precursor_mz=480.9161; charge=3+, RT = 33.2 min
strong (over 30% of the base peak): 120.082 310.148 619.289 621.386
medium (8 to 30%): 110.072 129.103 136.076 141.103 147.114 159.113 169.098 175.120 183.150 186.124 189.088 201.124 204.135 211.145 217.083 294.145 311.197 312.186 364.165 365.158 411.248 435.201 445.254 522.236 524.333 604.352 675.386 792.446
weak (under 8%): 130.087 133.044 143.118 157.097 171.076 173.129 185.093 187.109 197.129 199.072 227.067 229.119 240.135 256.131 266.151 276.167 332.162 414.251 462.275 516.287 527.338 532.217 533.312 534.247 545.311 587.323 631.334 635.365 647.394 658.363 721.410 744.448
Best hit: (+57.02)-KYLAAAFPSAC(+57.02)GK
Posterior probability: 55%
Next best: K(+57.02)YLAAAFPSAC(+57.02)GK, 35%
Protein: Phosphoenolpyruvate carboxykinase, cytosolic [GTP] (PCK1, P35558)
Residues: 278-290
Precursor neutral mass: 1439.726 Da
Interpreted peaks (best match):
| m/z | ion |
|---|---|
| 147.114 | y1 |
| 204.135 | y2 |
| 364.165 | y3 |
| 435.201 | y4 |
| 522.236 | y5 |
| 619.289 | y6 |
| 310.148 | y6(2+) |
| 186.124 | b1 |
| 462.275 | b3 |
| 533.312 | b4 |
| 604.352 | b5 |
| 675.386 | b6 |
| 129.103 | y1-18 |
| 130.087 | y1-17 |
| 187.109 | y2-17 |
| 332.162 | b2-17 |
| 516.287 | b4-17 |
| 587.323 | b5-17 |
| 658.363 | b6-17 |
| 647.394 | a6 |
| 157.097 | internal PS-28 |
| 185.093 | internal PS |
| 256.131 | internal PSA |
| 120.082 | immonium F |
| 133.044 | immonium C(cam) |
| 136.076 | immonium Y |

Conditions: The biological material was derived from Homo sapiens. Protease used: trypsin. Instrument used: Q Exactive. Fragmentation used: HCD.